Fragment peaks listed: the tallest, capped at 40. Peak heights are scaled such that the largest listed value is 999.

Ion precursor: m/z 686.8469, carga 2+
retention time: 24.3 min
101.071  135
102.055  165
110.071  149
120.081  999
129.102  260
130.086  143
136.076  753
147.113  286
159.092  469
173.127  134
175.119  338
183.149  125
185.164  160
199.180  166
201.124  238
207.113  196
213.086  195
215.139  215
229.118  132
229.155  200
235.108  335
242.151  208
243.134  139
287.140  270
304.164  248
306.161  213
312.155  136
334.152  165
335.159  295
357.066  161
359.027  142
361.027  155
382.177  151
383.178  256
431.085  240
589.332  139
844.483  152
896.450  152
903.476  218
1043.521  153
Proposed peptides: {"ETVFESLLC[Carbamidomethyl]FK": "fairly high, 90%"}
PTMs: carbamidomethylation on C9
Theoretical neutral mass: 1371.6744 Da
Precursor error: +3.5 ppm
From protein: Delta-aminolevulinic acid dehydratase (VC_0105, Q9KVN6)
Residues: 304-314
Peak annotations: y1 (147.11) | y7 (896.45) | y8 (1043.52) | y1-18 (129.10) | y1-17 (130.09) | b2-18 (213.09) | b3-18 (312.16) | a1 (102.06) | immonium F (120.08)

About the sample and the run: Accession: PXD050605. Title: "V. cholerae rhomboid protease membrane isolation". The sample originates from Vibrio cholerae O1 biovar El Tor str. N16961. The sample: strain: N16961; material: membrane fraction; fraction: gel band 10. Digestion of the proteins employed trypsin. The data come from Orbitrap Fusion Lumos.